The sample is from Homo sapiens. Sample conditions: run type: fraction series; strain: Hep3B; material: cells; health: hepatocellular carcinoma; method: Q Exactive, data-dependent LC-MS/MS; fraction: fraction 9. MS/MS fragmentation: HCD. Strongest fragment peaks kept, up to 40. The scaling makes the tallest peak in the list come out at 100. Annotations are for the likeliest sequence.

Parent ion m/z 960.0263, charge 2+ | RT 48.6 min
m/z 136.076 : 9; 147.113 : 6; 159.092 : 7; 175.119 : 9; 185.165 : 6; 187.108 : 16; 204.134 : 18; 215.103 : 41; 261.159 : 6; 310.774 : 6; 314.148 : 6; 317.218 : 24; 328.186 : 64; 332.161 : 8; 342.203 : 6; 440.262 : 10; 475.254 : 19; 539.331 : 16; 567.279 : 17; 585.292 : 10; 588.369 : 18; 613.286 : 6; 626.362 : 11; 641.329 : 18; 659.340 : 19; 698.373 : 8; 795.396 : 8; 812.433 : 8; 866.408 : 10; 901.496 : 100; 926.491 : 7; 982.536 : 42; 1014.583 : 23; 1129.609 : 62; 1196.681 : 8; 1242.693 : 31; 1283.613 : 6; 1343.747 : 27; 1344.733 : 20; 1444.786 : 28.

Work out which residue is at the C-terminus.
That is lysine (K).

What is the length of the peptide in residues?
18 amino acid residues.

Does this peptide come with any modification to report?
No, there is none to report.

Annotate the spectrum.
y1+ +K = 147.11, y2+ +G = 204.13, y3+ +I = 317.22, y6+ +ATV = 588.37, y9+ +PTD = 901.50, y10+ +L = 1014.58, y11+ +D = 1129.61, y12+ +I = 1242.69, y13+ +T = 1343.75, y14+ +T = 1444.79, b2+ +DV = 215.10, b3+ +L = 328.19, b4+ +F = 475.25, b6-H2O+ = 659.34, a2+ = 187.11, internal LF = 261.16, internal IDL = 342.20

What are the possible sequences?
{"DVLFTTIDLPTDATVIGK": "99%"}

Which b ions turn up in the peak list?
b2, b3 and b4.

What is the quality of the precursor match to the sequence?
Theoretical m/z 960.0222; mass error +4.2 ppm.

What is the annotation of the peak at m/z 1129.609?
Identity of m/z 1129.609: y11+ - the last 11 residues (DLPTDATVIGK), charge 1+.